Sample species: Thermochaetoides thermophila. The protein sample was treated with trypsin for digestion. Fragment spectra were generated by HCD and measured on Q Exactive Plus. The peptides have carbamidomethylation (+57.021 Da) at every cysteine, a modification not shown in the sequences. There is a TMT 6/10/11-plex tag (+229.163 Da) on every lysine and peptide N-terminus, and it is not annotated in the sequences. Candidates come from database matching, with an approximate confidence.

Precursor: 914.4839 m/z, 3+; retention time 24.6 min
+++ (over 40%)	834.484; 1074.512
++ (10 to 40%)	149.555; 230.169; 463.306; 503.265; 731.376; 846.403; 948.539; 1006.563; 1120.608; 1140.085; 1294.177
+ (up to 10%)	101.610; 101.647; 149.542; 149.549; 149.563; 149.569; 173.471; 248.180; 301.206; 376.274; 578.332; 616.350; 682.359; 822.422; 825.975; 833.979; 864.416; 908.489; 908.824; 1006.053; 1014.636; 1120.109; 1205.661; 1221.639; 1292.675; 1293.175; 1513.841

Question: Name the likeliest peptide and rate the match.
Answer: {"ASDLDDLDPTGQNRPILIDSK": "strong, 90%"}

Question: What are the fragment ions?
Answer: intact tag 230.169 | b1 301.206 | y1 376.274 | y2 463.306 | b3 503.265 | y3 578.332 | b4 616.350 | b5 731.376 | y13-NH3(2+) 825.975 | y13(2+) 834.484 | b6 846.403 | b14(2+) 864.416 | parent-H2O(3+) 908.489 | parent-NH3(3+) 908.824 | y15(2+) 948.539 | y16(2+) 1006.053 | y16(2+)+i 1006.563 | y7 1014.636 | b8 1074.512 | y18(2+) 1120.109 | y18(2+)+i 1120.608 | b19(2+) 1140.085

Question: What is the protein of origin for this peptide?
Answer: Amidohydrolase 3 domain-containing protein (CTHT_0055500, G0SC11, Chaetomium thermophilum), residues 139 to 159.

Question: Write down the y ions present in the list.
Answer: y1, y2, y3, y7, y13, y15, y16 and y18.

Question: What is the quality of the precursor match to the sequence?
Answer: Against the calculated m/z of 914.4956, the error is -12.8 ppm.